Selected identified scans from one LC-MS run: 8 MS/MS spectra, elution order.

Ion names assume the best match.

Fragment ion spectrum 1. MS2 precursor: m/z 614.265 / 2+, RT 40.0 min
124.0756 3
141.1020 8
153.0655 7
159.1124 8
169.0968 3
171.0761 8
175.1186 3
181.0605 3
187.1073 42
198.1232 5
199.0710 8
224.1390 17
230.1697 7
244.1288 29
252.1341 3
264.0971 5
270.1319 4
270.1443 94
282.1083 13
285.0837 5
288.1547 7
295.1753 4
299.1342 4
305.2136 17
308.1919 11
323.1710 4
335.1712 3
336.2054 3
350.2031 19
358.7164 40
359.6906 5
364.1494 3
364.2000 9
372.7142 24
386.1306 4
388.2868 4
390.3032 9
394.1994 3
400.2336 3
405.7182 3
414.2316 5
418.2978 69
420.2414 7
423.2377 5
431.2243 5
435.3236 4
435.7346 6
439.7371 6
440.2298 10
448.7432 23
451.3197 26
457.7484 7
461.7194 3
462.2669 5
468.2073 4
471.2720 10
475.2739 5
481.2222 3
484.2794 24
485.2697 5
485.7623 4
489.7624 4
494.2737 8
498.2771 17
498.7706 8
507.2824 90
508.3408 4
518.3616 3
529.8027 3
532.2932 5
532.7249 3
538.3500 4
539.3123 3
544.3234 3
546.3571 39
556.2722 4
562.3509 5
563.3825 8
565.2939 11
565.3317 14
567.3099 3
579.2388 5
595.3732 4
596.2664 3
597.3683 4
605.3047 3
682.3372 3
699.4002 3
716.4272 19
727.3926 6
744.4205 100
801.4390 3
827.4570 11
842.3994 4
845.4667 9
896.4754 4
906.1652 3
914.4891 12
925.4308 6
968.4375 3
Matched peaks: {"y2": 285.08, "y3": 386.13, "b1": 418.30, "b2": 546.36, "b4": 842.40, "y2-H3PO4": 187.11, "y3-H3PO4": 288.15, "b4-H3PO4": 744.42, "b5-H3PO4": 845.47, "b5-H2O": 925.43, "a1": 390.30, "a2": 518.36, "whole tag": 305.21}
Candidates:
  [+304.2071]-LQS[+79.9663]ETS[+79.9663]V	0.95
Formula: C39[13C]7H81N9[15N]2O23P2
Calculated mass: 1226.5158 Da

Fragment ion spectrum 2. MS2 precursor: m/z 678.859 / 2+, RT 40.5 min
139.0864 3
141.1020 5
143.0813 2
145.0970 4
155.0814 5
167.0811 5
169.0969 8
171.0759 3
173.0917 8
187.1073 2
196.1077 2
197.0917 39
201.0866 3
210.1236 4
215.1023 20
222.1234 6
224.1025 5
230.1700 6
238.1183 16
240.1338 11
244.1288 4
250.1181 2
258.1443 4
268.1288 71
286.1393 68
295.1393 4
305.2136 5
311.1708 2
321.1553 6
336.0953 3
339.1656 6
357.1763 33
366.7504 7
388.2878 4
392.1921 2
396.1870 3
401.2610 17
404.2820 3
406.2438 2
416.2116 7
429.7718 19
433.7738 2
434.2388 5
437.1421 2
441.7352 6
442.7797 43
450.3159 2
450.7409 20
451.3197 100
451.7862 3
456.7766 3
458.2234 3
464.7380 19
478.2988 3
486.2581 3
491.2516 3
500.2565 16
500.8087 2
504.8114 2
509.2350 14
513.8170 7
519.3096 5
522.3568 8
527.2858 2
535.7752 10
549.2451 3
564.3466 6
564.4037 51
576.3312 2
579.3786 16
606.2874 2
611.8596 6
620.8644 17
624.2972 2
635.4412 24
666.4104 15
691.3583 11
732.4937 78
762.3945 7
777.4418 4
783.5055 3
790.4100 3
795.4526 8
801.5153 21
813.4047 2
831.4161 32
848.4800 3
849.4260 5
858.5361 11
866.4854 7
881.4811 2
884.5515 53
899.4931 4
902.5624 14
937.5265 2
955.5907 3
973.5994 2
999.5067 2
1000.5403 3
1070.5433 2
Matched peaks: {"y1": 451.32, "y2": 564.40, "y3": 635.44, "y4": 732.49, "y5": 899.49, "y6": 1000.54, "b2": 215.10, "b3": 286.14, "b4": 357.18, "b5": 458.22, "y5-H3PO4": 801.52, "y5-H2O": 881.48, "y5-H3PO4++": 401.26, "y5-NH3++": 441.74, "y6-H3PO4": 902.56, "y6-H3PO4++": 451.79, "y7-H3PO4": 973.60, "y7-H2O++": 527.29, "b2-H2O": 197.09, "b3-H2O": 268.13, "b4-H2O": 339.17, "b7-H3PO4": 624.30, "a2": 187.11, "a3": 258.14, "internal PA-CO": 141.10, "internal AA": 143.08, "internal TA-CO": 145.10, "internal TA-H2O": 155.08, "internal PA": 169.10, "internal TA": 173.09, "internal TAA": 244.13, "internal S[+79.9663]PA": 336.10, "internal ATS[+79.9663]P": 437.14, "whole tag": 305.21}
Candidates:
  [+42.0106]-ATAATS[+79.9663]PALK[+304.2071]	0.99
Formula: C50[13C]7H99N12[15N]2O21P
Calculated mass: 1355.7022 Da
Species: Homo sapiens

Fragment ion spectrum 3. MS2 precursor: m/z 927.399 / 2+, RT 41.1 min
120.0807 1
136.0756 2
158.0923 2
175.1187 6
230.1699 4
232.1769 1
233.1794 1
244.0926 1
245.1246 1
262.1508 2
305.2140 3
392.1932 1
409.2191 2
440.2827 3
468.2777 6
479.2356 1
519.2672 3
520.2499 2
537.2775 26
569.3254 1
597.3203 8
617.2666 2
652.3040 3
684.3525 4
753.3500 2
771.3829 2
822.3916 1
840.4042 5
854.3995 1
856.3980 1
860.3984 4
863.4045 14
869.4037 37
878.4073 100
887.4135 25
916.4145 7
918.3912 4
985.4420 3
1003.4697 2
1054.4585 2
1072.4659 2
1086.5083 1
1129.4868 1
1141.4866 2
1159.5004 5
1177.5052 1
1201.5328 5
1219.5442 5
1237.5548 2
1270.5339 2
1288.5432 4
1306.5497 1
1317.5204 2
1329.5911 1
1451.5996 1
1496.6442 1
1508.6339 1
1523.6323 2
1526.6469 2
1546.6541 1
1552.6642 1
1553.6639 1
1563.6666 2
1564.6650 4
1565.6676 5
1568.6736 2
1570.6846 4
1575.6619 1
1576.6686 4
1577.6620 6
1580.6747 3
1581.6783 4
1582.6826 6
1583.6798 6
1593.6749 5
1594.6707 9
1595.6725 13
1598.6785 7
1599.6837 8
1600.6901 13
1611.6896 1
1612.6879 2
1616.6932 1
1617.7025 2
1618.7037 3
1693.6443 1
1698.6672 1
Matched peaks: {"y1": 175.12, "y2": 262.15, "y3": 409.22, "y4": 537.28, "y5": 652.30, "y6": 753.35, "y7": 916.41, "b1": 468.28, "b2": 597.32, "b3": 684.35, "b4": 771.38, "b8": 1317.52, "y1-NH3": 158.09, "y2-NH3": 245.12, "y3-NH3": 392.19, "y4-H2O": 519.27, "y4-NH3": 520.25, "y8-H3PO4": 985.44, "y9-H3PO4": 1072.47, "y10-H3PO4": 1159.50, "y11-H3PO4": 1288.54, "b5-H3PO4": 840.40, "b6-H3PO4": 1003.47, "b8-H3PO4": 1219.54, "a1": 440.28, "a2": 569.33, "precursor-H3PO4++": 878.41, "precursor-H2O++": 918.39, "internal DQ": 244.09, "imm F": 120.08, "imm Y": 136.08, "whole tag": 305.21}
Candidates:
  [+304.2071]-YESSS[+79.9663]YTDQFSR	0.98
Formula: C71[13C]7H114N17[15N]2O31P
Calculated mass: 1852.7841 Da
Species: Homo sapiens

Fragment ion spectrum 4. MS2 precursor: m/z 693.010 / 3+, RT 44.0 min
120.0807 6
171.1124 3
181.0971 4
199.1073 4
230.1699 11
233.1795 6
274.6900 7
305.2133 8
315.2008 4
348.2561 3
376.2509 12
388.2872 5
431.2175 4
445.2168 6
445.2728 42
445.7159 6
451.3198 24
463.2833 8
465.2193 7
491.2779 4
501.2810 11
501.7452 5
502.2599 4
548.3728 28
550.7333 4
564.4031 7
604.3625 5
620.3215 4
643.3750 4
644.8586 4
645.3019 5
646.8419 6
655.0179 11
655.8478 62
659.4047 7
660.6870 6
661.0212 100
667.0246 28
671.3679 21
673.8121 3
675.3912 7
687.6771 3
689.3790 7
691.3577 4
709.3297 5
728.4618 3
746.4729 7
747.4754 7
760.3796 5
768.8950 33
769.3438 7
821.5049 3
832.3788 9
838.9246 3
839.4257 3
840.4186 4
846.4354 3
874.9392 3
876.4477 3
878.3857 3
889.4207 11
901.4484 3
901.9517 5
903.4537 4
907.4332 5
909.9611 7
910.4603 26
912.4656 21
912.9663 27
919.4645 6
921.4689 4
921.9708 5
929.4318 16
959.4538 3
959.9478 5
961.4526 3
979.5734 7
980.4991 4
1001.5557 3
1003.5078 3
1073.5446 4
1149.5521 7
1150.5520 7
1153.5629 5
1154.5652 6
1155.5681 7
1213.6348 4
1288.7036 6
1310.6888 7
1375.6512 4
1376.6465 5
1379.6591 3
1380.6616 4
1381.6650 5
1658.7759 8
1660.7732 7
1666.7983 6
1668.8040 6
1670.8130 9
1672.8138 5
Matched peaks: {"y1": 451.32, "y2": 548.37, "y2++": 274.69, "y4": 746.47, "b1": 376.25, "b2": 491.28, "b3": 620.32, "b4": 691.36, "y4-H2O": 728.46, "b5-H3PO4": 760.38, "b6-H3PO4": 889.42, "b8-H3PO4": 1073.54, "a1": 348.26, "a2": 463.28, "whole tag": 305.21}
Candidates:
  [+304.2071]-ADEAS[+79.9663]ELAC[+57.0215]PTPK[+304.2071]	0.90
Formula: C73[13C]14H144N17[15N]4O32PS
Calculated mass: 2076.0096 Da
Species: Homo sapiens

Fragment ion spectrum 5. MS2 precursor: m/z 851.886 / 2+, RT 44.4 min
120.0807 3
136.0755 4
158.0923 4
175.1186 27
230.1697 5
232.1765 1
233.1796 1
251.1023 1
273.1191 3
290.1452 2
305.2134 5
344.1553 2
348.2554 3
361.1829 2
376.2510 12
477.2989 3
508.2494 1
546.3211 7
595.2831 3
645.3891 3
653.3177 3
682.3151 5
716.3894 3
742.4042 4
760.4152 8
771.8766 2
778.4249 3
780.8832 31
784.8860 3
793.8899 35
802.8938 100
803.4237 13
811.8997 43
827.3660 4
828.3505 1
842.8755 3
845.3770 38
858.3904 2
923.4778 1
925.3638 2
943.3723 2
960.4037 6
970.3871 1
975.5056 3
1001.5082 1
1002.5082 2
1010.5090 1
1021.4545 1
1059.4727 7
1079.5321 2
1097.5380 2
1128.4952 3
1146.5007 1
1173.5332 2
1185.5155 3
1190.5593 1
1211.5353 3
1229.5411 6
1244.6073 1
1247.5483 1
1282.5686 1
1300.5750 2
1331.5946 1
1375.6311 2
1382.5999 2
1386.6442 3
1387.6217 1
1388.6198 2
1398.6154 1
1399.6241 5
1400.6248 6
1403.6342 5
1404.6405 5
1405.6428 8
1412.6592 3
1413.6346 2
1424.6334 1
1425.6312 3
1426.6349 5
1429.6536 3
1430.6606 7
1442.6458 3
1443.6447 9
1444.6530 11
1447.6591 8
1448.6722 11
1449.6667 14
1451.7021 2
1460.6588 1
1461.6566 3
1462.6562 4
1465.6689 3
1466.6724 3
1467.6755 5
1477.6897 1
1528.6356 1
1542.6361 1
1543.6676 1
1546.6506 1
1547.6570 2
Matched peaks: {"y1": 175.12, "y2": 290.15, "y3": 361.18, "y4": 508.25, "y5": 595.28, "y6": 682.32, "y7": 845.38, "y8": 960.40, "y9": 1059.47, "b1": 376.25, "b2": 477.30, "b5": 858.39, "b6": 1021.45, "b10": 1413.63, "y1-NH3": 158.09, "y2-NH3": 273.12, "y3-NH3": 344.16, "y7-H2O": 827.37, "y7-NH3": 828.35, "y8-NH3": 943.37, "y10-H3PO4": 1128.50, "y11-H3PO4": 1229.54, "b3-H3PO4": 546.32, "b4-H3PO4": 645.39, "b5-H3PO4": 760.42, "b6-H3PO4": 923.48, "b7-H3PO4": 1010.51, "b8-H3PO4": 1097.54, "b9-H3PO4": 1244.61, "b11-H3PO4": 1430.66, "a1": 348.26, "precursor-H3PO4++": 802.89, "precursor-H2O++": 842.88, "internal YS": 251.10, "imm F": 120.08, "imm Y": 136.08, "whole tag": 305.21}
Candidates:
  [+304.2071]-ATS[+79.9663]VDYSSFADR	0.95
Formula: C64[13C]7H109N16[15N]2O28P
Calculated mass: 1701.7572 Da
Species: Homo sapiens

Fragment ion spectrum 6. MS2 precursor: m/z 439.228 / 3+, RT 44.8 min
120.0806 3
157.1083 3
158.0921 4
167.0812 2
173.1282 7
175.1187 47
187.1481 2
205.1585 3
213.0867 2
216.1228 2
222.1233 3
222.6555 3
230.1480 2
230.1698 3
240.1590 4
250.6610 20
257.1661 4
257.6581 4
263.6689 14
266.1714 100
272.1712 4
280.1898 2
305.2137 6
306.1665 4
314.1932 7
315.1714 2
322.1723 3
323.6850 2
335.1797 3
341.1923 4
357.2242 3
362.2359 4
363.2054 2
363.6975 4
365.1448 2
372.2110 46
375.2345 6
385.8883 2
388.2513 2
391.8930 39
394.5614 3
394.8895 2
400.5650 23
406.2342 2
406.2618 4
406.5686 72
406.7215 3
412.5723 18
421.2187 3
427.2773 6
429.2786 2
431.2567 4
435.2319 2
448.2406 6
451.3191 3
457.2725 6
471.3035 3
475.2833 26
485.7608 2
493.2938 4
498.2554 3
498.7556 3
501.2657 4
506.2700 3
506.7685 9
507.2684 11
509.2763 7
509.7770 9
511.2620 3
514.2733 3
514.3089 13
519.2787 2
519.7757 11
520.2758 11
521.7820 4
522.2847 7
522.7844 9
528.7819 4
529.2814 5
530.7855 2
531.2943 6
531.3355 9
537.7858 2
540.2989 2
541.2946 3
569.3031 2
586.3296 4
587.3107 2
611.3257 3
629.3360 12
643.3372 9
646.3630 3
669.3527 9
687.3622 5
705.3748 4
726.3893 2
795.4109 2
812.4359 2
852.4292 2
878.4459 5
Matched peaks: {"y1": 175.12, "y3++": 222.66, "y4": 531.34, "y4++": 266.17, "y5": 646.36, "y5++": 323.69, "y6++": 372.21, "b1": 406.26, "y1-H2O": 157.11, "y1-NH3": 158.09, "y2-NH3": 314.19, "y3-NH3": 427.28, "y4-NH3": 514.31, "y4-H2O++": 257.17, "y4-NH3++": 257.66, "y5-NH3": 629.34, "y5-NH3++": 315.17, "y6-NH3": 726.39, "y6-H2O++": 363.21, "y6-NH3++": 363.70, "y7-H3PO4": 812.44, "y7-H3PO4++": 406.72, "b2-H3PO4": 475.28, "b4-H3PO4": 687.36, "precursor-H3PO4+++": 406.57, "internal PD": 213.09, "internal SLR": 357.22, "internal PDSLR": 569.30, "whole tag": 305.21}
Candidates:
  [+304.2071]-TS[+79.9663]PDSLRR	0.99
Formula: C45[13C]7H92N15[15N]2O20P
Calculated mass: 1314.6618 Da
Species: Homo sapiens

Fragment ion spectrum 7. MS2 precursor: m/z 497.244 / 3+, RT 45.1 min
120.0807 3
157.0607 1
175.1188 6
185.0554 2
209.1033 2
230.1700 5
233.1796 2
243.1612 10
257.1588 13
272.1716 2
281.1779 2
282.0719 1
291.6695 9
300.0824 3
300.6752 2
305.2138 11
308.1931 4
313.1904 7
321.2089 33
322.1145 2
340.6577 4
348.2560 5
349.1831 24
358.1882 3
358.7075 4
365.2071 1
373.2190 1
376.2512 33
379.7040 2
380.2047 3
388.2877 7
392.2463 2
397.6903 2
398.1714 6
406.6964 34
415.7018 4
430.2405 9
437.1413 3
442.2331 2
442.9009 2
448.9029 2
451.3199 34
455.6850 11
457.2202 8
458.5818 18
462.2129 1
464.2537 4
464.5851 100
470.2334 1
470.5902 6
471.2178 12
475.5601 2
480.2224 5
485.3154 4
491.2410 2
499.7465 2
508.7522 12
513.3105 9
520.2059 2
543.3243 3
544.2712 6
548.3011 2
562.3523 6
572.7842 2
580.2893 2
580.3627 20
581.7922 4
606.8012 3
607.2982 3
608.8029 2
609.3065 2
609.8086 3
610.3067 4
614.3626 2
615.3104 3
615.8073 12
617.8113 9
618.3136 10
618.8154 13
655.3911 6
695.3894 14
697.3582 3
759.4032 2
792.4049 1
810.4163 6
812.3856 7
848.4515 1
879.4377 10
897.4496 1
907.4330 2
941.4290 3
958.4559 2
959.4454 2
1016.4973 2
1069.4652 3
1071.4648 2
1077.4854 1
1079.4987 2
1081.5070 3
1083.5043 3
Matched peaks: {"y1": 451.32, "y2": 580.36, "y3": 695.39, "y4": 810.42, "b1": 376.25, "b2": 513.31, "b2++": 257.16, "b3++": 340.66, "b4++": 398.17, "b5++": 455.69, "b6++": 520.21, "y2-H2O": 562.35, "y4-H2O": 792.40, "y5-H3PO4": 879.44, "y6-H3PO4": 1016.50, "y6-H3PO4++": 508.75, "b3-H3PO4++": 291.67, "b4-H3PO4": 697.36, "b4-H3PO4++": 349.18, "b5-H3PO4": 812.39, "b5-H3PO4++": 406.70, "b6-H3PO4": 941.43, "b6-H3PO4++": 471.22, "a1": 348.26, "a2": 485.32, "precursor-H3PO4+++": 464.59, "precursor-H2O+++": 491.24, "whole tag": 305.21}
Candidates:
  [+304.2071]-AHS[+79.9663]DDEK[+304.2071]	0.99
Formula: C47[13C]14H99N12[15N]4O24P
Calculated mass: 1488.7107 Da
Species: Homo sapiens

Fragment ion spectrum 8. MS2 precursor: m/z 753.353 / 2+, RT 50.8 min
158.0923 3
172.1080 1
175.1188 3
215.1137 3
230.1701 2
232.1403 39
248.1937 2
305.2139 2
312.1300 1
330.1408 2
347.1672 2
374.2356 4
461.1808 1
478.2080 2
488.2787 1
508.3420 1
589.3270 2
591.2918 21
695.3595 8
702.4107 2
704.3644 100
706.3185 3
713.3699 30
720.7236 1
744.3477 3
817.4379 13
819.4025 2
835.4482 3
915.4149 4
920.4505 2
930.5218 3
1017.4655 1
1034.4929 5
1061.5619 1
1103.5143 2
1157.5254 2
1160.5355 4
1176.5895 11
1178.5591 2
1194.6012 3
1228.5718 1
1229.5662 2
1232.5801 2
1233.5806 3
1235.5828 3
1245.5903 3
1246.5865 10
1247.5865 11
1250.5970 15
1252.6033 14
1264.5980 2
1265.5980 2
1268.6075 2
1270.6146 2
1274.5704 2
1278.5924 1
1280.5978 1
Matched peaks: {"y1": 175.12, "y2": 232.14, "y3": 347.17, "y4": 478.21, "y5": 591.29, "y6": 706.32, "y7": 819.40, "y8": 920.45, "y9": 1034.49, "b5": 915.41, "b8": 1274.57, "y1-NH3": 158.09, "y2-NH3": 215.11, "y3-NH3": 330.14, "y4-NH3": 461.18, "y9-NH3": 1017.47, "b2-H3PO4": 488.28, "b3-H3PO4": 589.33, "b4-H3PO4": 702.41, "b5-H3PO4": 817.44, "b6-H3PO4": 930.52, "b7-H3PO4": 1061.56, "b8-H3PO4": 1176.59, "precursor-H3PO4++": 704.36, "precursor-H2O++": 744.35, "whole tag": 305.21}
Candidates:
  [+304.2071]-S[+79.9663]NTLDIMDGR	0.99
Formula: C52[13C]7H102N15[15N]2O24PS
Calculated mass: 1504.6917 Da
Species: Homo sapiens

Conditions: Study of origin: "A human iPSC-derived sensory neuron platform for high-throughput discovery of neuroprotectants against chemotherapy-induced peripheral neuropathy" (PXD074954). The material is from Homo sapiens. Experimental condition: run type: fraction series; extract: Fe-NTA phosphopeptide enrichment; fraction: 9. Proteolytic enzyme: trypsin. Instrument and fragmentation method: Orbitrap Ascend, HCD.